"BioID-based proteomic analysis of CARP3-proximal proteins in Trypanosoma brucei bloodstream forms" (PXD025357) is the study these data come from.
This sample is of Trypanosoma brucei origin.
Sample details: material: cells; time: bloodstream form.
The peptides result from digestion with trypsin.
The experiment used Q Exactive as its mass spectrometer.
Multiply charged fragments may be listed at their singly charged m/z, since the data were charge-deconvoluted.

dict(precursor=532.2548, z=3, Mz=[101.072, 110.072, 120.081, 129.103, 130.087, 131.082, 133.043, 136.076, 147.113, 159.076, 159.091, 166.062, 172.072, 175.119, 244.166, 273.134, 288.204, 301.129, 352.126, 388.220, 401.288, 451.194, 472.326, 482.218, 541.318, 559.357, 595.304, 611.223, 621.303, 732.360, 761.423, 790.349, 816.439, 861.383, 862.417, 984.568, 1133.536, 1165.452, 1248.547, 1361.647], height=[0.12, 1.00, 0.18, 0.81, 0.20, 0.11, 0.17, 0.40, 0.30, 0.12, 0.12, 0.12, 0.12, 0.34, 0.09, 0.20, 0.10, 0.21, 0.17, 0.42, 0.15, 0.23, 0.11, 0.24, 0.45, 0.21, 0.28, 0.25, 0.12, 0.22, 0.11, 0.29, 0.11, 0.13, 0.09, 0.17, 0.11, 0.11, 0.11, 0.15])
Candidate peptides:
1. (fo)-HGEVC(cam)PANWKPGSK	highly likely
Modifications: formylation on the N-terminus and carbamidomethylation on C5
Formula: C69H103N21O21S
Monoisotopic mass: 1593.7358 Da
Mass error: +4.2 ppm
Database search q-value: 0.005
Organism: Trypanosoma brucei
Order not fixed by the main ion series: G2-E3, P6-A7, N8-K10, P11-S13
Ion assignments:
110.07,immonium H
129.10,y1-H2O
130.09,y1-NH3
133.04,immonium C(cam)
147.11,y1
159.09,immonium W
166.06,b1
352.13,b3
388.22,y4
451.19,b4
611.22,b5
816.44,y7